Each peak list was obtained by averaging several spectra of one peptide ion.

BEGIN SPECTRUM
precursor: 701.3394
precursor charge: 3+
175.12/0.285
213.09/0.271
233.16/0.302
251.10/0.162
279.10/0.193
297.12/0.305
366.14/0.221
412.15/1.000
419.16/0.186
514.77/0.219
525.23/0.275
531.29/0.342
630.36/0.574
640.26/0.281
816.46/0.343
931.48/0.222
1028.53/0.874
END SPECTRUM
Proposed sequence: Q(-17.03)ANDLDYASLPDSVVEQVR (prob. 99%)
Elemental formula: C90H140N24O34; Calculated monoisotopic mass: 2100.9964 Da; Share of listed intensity explained: 88%; Backbone bonds with an ion: 10 of 18; From protein: Phosphate-binding protein PstS (pstS, P0AG82); Protein positions: 312-330; Protein's organism: Escherichia coli; Stretches of unproven order: Q1-N3, Y7-L10, S13-V14, E16-V18
Assignments:
m/z 175.12: y1
m/z 213.09: internal PD
m/z 251.10: internal DY-CO
m/z 279.10: internal DY
m/z 297.12: b3
m/z 412.15: b4
m/z 514.77: y9 2+
m/z 525.23: b5
m/z 531.29: y4
m/z 630.36: y5
m/z 640.26: b6
m/z 816.46: y7
m/z 931.48: y8
m/z 1028.53: y9

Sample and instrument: The sample was sourced from Escherichia coli. Fragmentation = HCD.